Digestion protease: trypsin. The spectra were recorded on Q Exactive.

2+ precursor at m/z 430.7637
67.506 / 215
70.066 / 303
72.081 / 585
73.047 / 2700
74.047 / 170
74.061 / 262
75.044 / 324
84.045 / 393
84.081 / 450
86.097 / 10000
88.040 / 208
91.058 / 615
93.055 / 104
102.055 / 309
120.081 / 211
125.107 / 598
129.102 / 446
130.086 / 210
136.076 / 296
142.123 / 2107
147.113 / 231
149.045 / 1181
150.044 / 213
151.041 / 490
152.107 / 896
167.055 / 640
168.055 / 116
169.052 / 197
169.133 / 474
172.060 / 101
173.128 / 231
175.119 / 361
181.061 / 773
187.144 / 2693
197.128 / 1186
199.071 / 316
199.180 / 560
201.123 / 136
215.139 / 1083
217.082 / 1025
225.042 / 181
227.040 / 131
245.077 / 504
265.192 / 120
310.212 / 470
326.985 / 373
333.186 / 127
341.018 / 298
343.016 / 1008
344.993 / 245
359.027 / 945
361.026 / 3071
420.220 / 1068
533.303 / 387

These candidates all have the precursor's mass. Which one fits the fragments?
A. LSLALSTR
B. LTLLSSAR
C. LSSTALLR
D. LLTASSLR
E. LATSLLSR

LTLLSSAR, labeled B.

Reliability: confident, 99%
Peak identities: 86.097 is imm(L/I) | 187.144 is a2 | 197.128 is b2-H2O | 215.139 is b2 | 420.220 is y4 | 310.212 is b3-H2O | 533.303 is y5 | 175.119 is y1 | 74.061 is imm(T) | 173.128 is internal LS-CO | 201.123 is internal LS | 333.186 is y3